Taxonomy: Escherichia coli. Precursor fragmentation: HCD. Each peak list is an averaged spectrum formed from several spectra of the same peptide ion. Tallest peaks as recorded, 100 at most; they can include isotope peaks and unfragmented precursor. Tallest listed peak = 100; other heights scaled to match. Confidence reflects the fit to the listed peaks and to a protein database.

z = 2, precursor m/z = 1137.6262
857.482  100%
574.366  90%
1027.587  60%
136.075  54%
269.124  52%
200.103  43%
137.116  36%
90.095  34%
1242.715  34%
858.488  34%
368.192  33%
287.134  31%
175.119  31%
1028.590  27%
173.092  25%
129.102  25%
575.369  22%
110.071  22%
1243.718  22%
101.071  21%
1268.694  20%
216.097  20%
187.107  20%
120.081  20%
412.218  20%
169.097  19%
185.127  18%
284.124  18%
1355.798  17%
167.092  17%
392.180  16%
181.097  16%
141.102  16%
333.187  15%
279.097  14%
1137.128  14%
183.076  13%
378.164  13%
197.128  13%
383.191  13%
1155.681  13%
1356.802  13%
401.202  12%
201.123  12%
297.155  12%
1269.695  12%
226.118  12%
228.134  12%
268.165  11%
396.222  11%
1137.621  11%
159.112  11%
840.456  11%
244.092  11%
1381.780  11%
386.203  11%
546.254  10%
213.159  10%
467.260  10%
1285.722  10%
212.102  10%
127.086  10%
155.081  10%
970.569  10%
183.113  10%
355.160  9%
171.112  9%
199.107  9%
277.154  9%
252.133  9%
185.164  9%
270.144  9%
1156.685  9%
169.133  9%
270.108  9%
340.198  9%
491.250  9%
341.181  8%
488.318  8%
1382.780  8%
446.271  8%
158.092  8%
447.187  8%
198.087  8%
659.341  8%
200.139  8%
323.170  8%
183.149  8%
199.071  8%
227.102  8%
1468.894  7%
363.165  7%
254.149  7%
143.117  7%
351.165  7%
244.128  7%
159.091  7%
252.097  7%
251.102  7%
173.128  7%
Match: AQSVVDY(+43.01)LISKGIPADKISAR
Match probability: 99%
Modified residues: carbamylation on Y7; Elemental formula: C100H168N28O32; Monoisotopic mass: 2273.2379 Da; Explained intensity: 61%; From protein: Outer membrane protein A (ompA, P0A910); Protein positions: 278-298; Protein's organism: Escherichia coli
Identified fragments: immonium Q = 101.071 | immonium Y = 136.075 | internal-PA-CO = 141.102 | internal-GI-CO = 143.117 | y1-NH3 = 158.092 | internal-SV-CO = 159.112 | internal-PA = 169.097 | internal-GI = 171.112 | internal-IS-CO = 173.128 | y1 = 175.119 | b2-NH3 = 183.076 | internal-IS-H2O = 183.113 | internal-SV = 187.107 | internal-QS-H2O = 198.087 | b2 = 200.103 | internal-IS = 201.123 | internal-QS = 216.097 | internal-DK = 244.128 | internal-GIP = 268.165 | b3-H2O = 269.124 | b3-NH3 = 270.108 | internal-PAD = 284.124 | b3 = 287.134 | y3 = 333.187 | b4-H2O = 368.192 | b4 = 386.203 | internal-SVVD = 401.202 | internal-PADK = 412.218 | y4 = 446.271 | b5-H2O = 467.260 | y5 = 574.366 | y5 isotope = 575.369 | y8-NH3 = 840.456 | y8 = 857.482 | y8 isotope = 858.488 | y9 = 970.569 | y10 = 1027.587 | y10 isotope = 1028.590 | precursor^2 = 1137.621 | y11 = 1155.681 | y11 isotope = 1156.685 | y12 = 1242.715 | y12 isotope = 1243.718 | y13 = 1355.798 | y13 isotope = 1356.802 | y14 = 1468.894